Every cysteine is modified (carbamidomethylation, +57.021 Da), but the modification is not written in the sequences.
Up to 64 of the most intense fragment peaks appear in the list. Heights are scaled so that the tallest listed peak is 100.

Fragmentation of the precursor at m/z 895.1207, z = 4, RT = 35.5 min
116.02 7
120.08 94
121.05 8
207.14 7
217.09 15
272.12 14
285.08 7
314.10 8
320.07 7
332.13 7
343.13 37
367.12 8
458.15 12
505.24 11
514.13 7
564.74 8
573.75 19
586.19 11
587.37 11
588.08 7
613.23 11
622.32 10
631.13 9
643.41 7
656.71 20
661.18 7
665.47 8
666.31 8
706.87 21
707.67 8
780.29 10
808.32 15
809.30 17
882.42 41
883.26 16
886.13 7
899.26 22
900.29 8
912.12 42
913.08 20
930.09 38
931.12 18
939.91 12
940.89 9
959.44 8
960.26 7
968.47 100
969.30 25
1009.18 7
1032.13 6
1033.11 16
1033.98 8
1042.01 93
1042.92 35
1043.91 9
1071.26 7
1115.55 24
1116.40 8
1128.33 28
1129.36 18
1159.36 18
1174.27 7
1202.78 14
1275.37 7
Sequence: EGMMDHGGDPFSSFFGDFGFHFGGDGQQQDAPR
Confidence: 99%
Mods: none
Formula: C157H209N43O51S2
Calculated monoisotopic mass: 3576.4524 Da
Precursor mass error: +0.4 ppm
Intensity explained: 67%
Bonds covered: 19 of 32
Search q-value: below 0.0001
Protein match: DnaJ homolog shv (shv, Q9VPQ2)
Labelled peaks:
- 968.47: y18^2+
- 120.08: imm F
- 1042.01: y19^2+
- 912.12: b9-H2O
- 882.42: y16^2+
- 930.09: b9
- 343.13: y3
- 1128.33: y11
- 1115.55: y20^2+
- 899.26: y8
- 706.87: y13^2+
- 913.08: b9-H2O isotope
- 931.12: b9 isotope
- 1129.36: y11 isotope
- 1159.36: y21^2+
- 1202.78: y22^2+
- 272.12: y2
- 458.15: y4
- 939.91: y17^2+
- 586.19: y5
- 780.29: y14^2+
- 631.13: b12^2+
- 959.44: y18-H2O^2+
- 900.29: y8 isotope
- 564.74: y11^2+
- 1071.26: y10
- 514.13: b10^2+
- 1174.27: b11
- 1009.18: b10-H2O
- 1275.37: y12

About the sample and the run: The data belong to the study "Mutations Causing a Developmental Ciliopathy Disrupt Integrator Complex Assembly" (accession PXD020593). Species in the dataset: Drosophila melanogaster and Homo sapiens. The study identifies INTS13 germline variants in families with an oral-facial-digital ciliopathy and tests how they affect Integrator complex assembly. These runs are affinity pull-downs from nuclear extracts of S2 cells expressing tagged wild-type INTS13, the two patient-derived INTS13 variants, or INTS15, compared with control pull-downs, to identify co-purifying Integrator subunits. Sample details: strain: S2. Protease used: trypsin. Mass spectrometer: Orbitrap Fusion. Fragment m/z values are accurate only to about 0.5.